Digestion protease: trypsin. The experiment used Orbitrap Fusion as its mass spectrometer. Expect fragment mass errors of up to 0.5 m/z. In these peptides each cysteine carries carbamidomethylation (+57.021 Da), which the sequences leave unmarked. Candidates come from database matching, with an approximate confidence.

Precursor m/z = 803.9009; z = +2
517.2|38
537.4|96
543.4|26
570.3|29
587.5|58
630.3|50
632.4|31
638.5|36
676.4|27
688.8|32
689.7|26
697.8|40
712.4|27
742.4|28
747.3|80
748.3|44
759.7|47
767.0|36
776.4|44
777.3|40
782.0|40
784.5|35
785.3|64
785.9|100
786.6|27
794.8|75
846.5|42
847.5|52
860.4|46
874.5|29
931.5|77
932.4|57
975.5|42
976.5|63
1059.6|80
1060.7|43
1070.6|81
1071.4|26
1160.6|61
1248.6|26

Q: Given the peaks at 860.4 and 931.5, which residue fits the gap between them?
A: They sit 71.1 apart, and that matches alanine (A) (residue mass 71.0).

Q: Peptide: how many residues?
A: The peptide has 14 residues.

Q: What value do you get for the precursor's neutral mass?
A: Subtract 1.00728 from the m/z and multiply the result by 2: 1605.787 Da.

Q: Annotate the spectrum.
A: y5-NH3+ = 570.3, b6+ = 676.4, b7+ or y6+ = 747.3, parent-H2O++ = 794.8, y7+ = 860.4, y8+ = 931.5, y8+ isotope = 932.4, y9+ = 1059.6, y9+ isotope = 1060.7, y10+ = 1160.6, b11+ = 1248.6

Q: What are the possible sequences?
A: VESMTQALCDLALR (99%)

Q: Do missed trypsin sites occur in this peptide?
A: Zero missed sites.

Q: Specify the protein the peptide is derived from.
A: Proteasome subunit alpha type (KP509_23G083800, A0A8T2S4W2), residues 109 to 122.